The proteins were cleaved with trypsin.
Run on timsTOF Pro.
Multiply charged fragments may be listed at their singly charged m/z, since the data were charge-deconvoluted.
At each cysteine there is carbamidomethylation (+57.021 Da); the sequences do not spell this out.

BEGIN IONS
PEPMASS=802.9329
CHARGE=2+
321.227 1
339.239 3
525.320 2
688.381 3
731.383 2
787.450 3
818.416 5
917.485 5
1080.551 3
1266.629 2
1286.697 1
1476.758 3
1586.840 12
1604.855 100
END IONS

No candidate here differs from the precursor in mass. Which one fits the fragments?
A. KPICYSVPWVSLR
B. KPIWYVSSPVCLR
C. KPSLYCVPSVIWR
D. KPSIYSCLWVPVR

Candidate B.

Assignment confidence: firm
Peaks accounted for: 321.227 b3-18 | 339.239 b3 | 525.320 b4 | 688.381 b5 | 731.383 y6 | 787.450 b6 | 818.416 y7 | 917.485 y8 | 1080.551 y9 | 1266.629 y10 | 1476.758 y12 | 1604.855 prec